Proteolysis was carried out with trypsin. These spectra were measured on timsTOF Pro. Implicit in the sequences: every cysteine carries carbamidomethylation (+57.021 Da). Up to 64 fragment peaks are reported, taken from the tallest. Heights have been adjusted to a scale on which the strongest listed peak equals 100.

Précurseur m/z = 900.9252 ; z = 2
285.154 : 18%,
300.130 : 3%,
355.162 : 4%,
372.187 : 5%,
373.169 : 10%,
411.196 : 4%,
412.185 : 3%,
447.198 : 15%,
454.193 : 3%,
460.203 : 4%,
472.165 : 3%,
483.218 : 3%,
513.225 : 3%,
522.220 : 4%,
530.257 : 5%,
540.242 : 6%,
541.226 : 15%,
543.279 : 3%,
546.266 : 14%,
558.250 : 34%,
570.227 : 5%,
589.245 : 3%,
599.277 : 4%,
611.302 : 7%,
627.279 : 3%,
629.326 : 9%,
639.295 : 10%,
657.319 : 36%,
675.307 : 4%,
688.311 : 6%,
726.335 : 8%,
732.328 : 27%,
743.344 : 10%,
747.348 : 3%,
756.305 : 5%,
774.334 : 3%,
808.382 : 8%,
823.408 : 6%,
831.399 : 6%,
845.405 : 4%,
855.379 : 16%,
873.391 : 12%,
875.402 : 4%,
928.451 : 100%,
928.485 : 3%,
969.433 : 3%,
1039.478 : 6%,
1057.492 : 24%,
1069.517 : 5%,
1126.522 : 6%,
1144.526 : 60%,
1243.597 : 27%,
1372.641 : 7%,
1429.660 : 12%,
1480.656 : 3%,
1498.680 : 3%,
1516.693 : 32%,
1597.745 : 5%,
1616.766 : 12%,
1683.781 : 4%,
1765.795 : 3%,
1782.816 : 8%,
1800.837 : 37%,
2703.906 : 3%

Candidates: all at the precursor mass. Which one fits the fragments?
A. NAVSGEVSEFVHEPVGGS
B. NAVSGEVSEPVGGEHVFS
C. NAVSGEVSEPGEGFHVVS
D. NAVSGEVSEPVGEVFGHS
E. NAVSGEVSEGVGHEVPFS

NAVSGEVSEPVGEVFGHS, labeled D. Count the b and y ions that match: 13 for A, 18 for B, 14 for C, 20 for D and 14 for E.

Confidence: 0.99
Fragment ions: 300.130 [y3] | 447.198 [y4] | 546.266 [y5] | 675.307 [y6] | 732.328 [y7] | 831.399 [y8] | 928.451 [y9] | 1057.492 [y10] | 1144.526 [y11] | 1243.597 [y12] | 1372.641 [y13] | 1429.660 [y14] | 1516.693 [y15] | 808.382 [y16++] | 285.154 [b3] | 372.187 [b4] | 558.250 [b6] | 657.319 [b7] | 873.391 [b9] | 1069.517 [b11] | 1039.478 [y10-H2O] | 1498.680 [y15-H2O] | 1597.745 [y16-H2O] | 355.162 [b4-NH3] | 411.196 [b5-H2O] | 412.185 [b5-NH3] | 540.242 [b6-H2O] | 541.226 [b6-NH3] | 726.335 [b8-H2O] | 855.379 [b9-H2O] | 530.257 [a6] | 629.326 [a7] | 1800.837 [p] | 373.169 [int VSGE]